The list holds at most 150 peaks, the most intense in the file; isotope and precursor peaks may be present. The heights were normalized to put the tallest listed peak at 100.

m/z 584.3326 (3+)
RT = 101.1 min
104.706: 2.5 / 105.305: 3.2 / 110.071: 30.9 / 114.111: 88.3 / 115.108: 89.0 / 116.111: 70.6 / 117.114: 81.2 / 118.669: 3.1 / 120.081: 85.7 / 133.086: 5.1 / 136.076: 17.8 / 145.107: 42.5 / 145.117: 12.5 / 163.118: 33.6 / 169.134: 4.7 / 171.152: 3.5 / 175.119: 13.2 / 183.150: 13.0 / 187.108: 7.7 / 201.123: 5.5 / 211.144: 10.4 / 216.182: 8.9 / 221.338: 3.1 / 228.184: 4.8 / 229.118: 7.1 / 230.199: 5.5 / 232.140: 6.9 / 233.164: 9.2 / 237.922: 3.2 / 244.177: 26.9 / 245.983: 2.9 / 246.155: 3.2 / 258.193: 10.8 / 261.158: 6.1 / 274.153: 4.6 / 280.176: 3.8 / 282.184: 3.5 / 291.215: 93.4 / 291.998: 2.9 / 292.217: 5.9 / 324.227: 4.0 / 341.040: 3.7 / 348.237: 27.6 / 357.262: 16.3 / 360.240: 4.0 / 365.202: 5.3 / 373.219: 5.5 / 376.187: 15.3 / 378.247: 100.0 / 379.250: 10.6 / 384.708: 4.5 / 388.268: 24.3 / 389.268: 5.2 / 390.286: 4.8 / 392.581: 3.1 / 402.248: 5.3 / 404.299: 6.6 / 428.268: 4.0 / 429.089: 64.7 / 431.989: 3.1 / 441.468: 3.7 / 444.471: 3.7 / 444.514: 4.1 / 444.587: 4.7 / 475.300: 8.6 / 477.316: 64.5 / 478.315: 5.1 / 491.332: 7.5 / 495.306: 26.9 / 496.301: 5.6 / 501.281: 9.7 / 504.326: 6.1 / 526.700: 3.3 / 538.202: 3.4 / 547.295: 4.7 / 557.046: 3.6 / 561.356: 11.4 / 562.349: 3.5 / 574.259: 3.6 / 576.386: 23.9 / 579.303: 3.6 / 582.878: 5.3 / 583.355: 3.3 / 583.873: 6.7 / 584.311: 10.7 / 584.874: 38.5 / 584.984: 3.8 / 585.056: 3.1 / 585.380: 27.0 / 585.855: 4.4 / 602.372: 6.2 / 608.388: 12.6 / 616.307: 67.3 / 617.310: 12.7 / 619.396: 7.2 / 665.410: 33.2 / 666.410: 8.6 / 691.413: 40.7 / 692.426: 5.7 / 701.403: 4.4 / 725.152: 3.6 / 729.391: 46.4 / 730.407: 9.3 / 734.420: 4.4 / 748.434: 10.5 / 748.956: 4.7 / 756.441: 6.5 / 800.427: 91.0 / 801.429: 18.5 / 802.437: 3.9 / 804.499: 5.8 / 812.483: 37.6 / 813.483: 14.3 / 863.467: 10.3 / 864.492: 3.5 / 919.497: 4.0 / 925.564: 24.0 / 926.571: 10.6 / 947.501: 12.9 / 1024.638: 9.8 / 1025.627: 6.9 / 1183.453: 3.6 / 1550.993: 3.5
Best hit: [iTRAQ4plex]-EVQDLAFLDVVSK[iTRAQ4plex], probability 99%
Modified residues: an iTRAQ 4-plex tag on the N-terminus and an iTRAQ 4-plex tag on K13
Chemical formula: C74[13C]6H131N17[15N]2O24
Error: +0.2 ppm
Intensity explained: 57%
Protein: Rap1 GTPase-GDP dissociation stimulator 1 (RAP1GDS1, P52306)
Species: Homo sapiens
Neutral mass: 1749.976 Da
Stretches of unproven order: none
Peak identities:
291.215	y(1)
378.247	y(2)
477.316	y(3)
576.386	y(4)
691.413	y(5)
804.499	y(6)
274.153	b(1)
373.219	b(2)
501.281	b(3)
616.307	b(4)
729.391	b(5)
800.427	b(6)
947.501	b(7)
360.240	y(2)-18
246.155	a(1)
701.403	a(5)
919.497	a(7)
187.108	int VS
201.123	int DL-28
229.118	int DL
233.164	int FL-28
261.158	int FL
376.187	int FLD
120.081	imm. F
145.107	intact tag
114.111	reporter
115.108	reporter
116.111	reporter
117.114	reporter
292.217	y(1) 13C
379.250	y(2) 13C
478.315	y(3) 13C
617.310	b(4) 13C
692.426	y(5) 13C
801.429	b(6) 13C
802.437	b(6) 13C2

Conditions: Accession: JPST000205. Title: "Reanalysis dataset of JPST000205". The sample was prepared from Homo sapiens. Sample details: strain: HCT116; material: cells; health: colorectal cancer; itraq mix: metastatic clone (116, 117) vs non-metastatic parent clone (114, 115). For digestion, trypsin was used. Source instrument: LTQ Orbitrap Velos.